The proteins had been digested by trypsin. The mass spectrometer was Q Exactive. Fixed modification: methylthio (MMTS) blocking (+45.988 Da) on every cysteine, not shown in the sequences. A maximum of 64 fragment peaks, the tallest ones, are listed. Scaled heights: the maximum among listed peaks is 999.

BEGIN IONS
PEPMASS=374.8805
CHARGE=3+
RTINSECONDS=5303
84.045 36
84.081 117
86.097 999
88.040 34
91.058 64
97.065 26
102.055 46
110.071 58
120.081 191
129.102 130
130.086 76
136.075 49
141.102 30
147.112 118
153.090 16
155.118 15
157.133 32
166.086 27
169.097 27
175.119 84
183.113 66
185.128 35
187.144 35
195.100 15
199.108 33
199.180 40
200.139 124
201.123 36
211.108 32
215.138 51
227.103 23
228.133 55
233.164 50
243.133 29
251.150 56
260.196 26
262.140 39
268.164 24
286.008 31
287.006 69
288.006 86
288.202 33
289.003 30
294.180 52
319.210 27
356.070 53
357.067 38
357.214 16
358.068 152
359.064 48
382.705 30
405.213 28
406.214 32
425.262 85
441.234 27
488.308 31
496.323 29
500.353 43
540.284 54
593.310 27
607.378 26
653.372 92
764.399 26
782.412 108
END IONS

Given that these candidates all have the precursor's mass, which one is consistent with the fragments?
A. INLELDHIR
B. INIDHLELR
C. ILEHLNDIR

A, i.e. INLELDHIR. b and y ions matched in the spectrum: 7 for A, 5 for B and 2 for C.

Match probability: 99%
Assigned peaks:
84.045 → imm. E-H2O
86.097 → imm. L/I
88.040 → imm. D
102.055 → imm. E
110.071 → imm. H
175.119 → y1
200.139 → a2
211.108 → b2-NH3
215.138 → int LE-CO
228.133 → b2
243.133 → int LE
251.150 → int HI
288.202 → y2
382.705 → y6-H2O^2+
425.262 → y3
540.284 → y4
653.372 → y5
764.399 → y6-H2O
782.412 → y6